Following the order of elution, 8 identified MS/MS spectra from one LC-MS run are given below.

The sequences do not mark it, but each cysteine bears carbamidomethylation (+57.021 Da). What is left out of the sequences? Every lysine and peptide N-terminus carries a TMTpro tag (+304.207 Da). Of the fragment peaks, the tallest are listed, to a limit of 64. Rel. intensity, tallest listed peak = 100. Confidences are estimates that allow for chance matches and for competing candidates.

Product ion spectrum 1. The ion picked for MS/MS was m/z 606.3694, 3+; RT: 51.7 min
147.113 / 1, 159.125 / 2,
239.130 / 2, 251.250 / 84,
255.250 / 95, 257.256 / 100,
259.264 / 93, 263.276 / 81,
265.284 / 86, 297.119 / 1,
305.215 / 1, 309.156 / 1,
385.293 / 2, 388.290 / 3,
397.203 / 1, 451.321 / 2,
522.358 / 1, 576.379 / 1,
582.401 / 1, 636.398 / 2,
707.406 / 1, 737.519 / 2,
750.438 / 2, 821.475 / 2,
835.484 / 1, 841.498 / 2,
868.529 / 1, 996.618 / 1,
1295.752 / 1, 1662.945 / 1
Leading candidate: KMQANNAK, probable
Intensity explained: 2%
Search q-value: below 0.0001
Observed mass: 1816.086 Da
Ion assignments: [(305.215, "intact tag"), (451.321, "y1"), (522.358, "y2"), (636.398, "y3"), (737.519, "b1"), (750.438, "y4"), (821.475, "y5"), (996.618, "b3"), (1295.752, "b6")]

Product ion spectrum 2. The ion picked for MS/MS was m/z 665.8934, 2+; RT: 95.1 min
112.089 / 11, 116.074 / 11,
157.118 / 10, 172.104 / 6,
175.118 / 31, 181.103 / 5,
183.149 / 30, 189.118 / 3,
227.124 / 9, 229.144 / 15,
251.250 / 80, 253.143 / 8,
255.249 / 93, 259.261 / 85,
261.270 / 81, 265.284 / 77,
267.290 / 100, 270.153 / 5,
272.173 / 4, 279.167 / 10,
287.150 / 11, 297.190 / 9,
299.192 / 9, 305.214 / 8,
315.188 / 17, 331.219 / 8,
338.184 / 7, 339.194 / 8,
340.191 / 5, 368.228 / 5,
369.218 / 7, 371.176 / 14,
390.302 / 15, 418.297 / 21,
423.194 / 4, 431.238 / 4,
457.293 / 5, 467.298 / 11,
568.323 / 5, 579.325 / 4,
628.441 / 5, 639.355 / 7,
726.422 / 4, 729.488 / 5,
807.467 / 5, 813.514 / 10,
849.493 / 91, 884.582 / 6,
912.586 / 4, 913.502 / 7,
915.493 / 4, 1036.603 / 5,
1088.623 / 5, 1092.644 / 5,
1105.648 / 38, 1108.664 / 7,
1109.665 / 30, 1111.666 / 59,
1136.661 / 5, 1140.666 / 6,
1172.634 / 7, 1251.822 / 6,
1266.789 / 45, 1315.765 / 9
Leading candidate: LPLAGGVM[Oxidation]PR, probable
Intensity explained: 17%
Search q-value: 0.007
Organism: Cricetulus griseus
Observed mass: 1329.772 Da
Ion assignments: [(175.118, "y1"), (272.173, "y2"), (305.214, "intact tag"), (390.302, "a1"), (418.297, "b1"), (568.323, "y6-CH4SO"), (628.441, "b3"), (639.355, "y7-CH4SO"), (813.514, "b6"), (849.493, "y9-CH4SO"), (912.586, "b7"), (913.502, "y9")]

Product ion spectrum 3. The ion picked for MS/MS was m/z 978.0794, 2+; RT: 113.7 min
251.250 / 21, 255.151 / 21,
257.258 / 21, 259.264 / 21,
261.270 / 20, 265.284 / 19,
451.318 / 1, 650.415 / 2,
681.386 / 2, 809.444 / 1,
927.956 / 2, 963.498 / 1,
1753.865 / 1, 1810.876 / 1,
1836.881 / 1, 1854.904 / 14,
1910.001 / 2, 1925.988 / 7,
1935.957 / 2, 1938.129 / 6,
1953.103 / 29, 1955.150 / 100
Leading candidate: NYVQGINLVQAK, probable
Intensity explained: 36%
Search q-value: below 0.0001
Observed mass: 1954.144 Da
Ion assignments: [(451.318, "y1"), (650.415, "y3"), (681.386, "b3"), (809.444, "b4"), (1955.150, "precursor")]

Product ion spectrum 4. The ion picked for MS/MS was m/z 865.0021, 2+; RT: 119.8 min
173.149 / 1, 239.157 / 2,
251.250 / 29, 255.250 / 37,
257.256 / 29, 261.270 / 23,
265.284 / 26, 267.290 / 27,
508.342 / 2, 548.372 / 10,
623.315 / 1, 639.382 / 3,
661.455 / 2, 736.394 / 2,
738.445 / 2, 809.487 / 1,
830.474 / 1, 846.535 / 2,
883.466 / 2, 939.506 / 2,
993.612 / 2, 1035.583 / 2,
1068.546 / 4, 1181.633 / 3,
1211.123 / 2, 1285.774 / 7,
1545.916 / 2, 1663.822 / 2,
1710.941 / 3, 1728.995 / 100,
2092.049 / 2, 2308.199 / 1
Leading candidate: ASCLFGQLPK, probable
Intensity explained: 39%
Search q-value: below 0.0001
Observed mass: 1727.990 Da
Ion assignments: [(548.372, "y2"), (623.315, "b3"), (661.455, "y3"), (736.394, "b4"), (846.535, "y5"), (883.466, "b5"), (993.612, "y6"), (1068.546, "b7"), (1181.633, "b8"), (1728.995, "precursor")]

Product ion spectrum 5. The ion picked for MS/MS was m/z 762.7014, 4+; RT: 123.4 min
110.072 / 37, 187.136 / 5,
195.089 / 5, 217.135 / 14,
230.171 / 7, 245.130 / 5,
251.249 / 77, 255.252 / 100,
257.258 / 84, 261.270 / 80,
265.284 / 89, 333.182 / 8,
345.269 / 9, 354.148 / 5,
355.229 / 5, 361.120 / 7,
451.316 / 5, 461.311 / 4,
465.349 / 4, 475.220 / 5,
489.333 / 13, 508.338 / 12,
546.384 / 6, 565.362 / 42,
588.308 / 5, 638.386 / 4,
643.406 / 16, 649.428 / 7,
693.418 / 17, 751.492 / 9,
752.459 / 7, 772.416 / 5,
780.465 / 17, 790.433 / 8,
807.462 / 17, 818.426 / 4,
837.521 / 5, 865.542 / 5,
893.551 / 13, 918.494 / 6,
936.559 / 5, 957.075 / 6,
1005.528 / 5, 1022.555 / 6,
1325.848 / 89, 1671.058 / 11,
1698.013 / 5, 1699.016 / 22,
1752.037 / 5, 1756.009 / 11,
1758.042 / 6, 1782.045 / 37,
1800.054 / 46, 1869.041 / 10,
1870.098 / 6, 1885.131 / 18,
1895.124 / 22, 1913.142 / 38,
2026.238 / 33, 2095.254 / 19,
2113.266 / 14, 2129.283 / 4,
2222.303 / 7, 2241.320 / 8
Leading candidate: ALPGHLKPFETLLSQNQGGK, confident
Intensity explained: 47%
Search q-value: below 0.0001
Observed mass: 3046.776 Da
Ion assignments: [(110.072, "immonium H"), (195.089, "internal-GH"), (451.316, "y1"), (475.220, "internal-PFET"), (489.333, "b2"), (508.338, "y2"), (565.362, "y3"), (638.386, "b12^3"), (643.406, "b4"), (693.418, "y4"), (780.465, "b5"), (790.433, "y5-NH3"), (807.462, "y5"), (837.521, "internal-PGHLK"), (893.551, "b6"), (918.494, "y6-NH3"), (957.075, "b12^2"), (1005.528, "y7-NH3"), (1022.555, "y7"), (1325.848, "b7"), (1699.016, "b10"), (1782.045, "b11-H2O"), (1800.054, "b11"), (1895.124, "b12-H2O"), (1913.142, "b12"), (2026.238, "b13"), (2095.254, "b14-H2O"), (2113.266, "b14"), (2241.320, "b15")]

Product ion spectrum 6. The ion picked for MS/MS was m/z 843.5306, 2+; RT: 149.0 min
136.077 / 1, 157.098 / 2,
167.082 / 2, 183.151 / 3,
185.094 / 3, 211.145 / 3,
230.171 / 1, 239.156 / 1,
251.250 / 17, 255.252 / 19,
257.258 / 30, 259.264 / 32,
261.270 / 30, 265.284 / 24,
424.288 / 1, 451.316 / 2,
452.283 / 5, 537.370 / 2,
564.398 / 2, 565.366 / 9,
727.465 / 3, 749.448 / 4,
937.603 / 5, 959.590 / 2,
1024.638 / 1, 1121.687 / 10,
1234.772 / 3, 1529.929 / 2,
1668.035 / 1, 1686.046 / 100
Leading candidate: FLPSPLYLK, confident
Intensity explained: 47%
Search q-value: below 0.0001
Observed mass: 1685.047 Da
Ion assignments: [(136.077, "immonium Y"), (424.288, "a1"), (451.316, "y1"), (452.283, "b1"), (537.370, "a2"), (564.398, "y2"), (565.366, "b2"), (727.465, "y3"), (749.448, "b4"), (937.603, "y5"), (959.590, "b6"), (1024.638, "y6"), (1121.687, "y7"), (1234.772, "y8"), (1686.046, "precursor")]

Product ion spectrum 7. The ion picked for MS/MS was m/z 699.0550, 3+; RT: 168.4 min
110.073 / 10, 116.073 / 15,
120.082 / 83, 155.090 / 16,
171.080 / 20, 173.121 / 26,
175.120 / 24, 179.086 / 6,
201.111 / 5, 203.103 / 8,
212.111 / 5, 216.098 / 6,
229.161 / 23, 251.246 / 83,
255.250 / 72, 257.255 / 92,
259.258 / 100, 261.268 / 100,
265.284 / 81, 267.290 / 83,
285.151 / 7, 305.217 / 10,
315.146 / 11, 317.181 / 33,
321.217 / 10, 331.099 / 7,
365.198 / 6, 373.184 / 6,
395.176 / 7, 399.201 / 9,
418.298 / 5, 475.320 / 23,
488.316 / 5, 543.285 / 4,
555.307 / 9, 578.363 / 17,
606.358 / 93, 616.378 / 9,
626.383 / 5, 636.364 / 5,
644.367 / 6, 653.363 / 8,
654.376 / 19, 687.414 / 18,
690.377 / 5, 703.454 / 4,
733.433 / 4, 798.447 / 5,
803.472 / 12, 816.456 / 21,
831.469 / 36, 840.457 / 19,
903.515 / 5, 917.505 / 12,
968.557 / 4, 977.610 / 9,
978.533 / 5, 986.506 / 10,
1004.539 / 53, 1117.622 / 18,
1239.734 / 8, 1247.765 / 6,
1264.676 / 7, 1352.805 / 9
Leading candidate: LGMPQFLSTEAQSLLR, confident
Intensity explained: 31%
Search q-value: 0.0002
Observed mass: 2094.143 Da
Ion assignments: [(120.082, "immonium F"), (175.120, "y1"), (373.184, "internal-PQF"), (418.298, "b1"), (475.320, "b2"), (488.316, "y4"), (578.363, "a3"), (606.358, "b3"), (616.378, "y5"), (687.414, "y6"), (798.447, "y7-H2O"), (803.472, "a5"), (816.456, "y7"), (831.469, "b5"), (917.505, "y8"), (978.533, "b6"), (1004.539, "y9"), (1117.622, "y10"), (1264.676, "y11")]

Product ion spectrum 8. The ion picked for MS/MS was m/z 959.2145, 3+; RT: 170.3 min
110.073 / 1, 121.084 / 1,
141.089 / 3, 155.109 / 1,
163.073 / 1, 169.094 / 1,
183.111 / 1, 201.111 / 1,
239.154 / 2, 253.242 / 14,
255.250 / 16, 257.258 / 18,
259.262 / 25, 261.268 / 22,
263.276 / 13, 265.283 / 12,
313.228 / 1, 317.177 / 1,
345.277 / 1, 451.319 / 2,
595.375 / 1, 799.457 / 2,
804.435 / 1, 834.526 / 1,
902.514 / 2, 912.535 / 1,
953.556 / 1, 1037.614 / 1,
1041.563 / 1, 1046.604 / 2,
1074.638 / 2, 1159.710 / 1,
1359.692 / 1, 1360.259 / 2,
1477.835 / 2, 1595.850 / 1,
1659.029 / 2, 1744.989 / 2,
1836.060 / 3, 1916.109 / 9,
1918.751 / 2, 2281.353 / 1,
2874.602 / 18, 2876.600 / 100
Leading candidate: GLIAAICAGPTALLAHEIGFGSK, probable
Intensity explained: 4%
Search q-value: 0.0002
Organism: Cricetulus griseus
Observed mass: 2874.622 Da
Ion assignments: [(110.073, "immonium H"), (451.319, "y1"), (595.375, "y3"), (799.457, "y5"), (912.535, "y6"), (953.556, "precursor-NH3^3"), (1074.638, "b8"), (1744.989, "y14")]

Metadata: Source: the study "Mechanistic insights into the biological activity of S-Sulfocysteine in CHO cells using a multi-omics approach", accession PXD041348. Biological source: Cricetulus griseus. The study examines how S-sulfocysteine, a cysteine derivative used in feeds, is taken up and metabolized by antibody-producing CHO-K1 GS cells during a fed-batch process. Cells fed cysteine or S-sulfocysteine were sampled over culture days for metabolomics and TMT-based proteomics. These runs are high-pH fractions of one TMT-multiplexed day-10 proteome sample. The proteins had been digested by trypsin. Analysis was carried out on timsTOF Pro.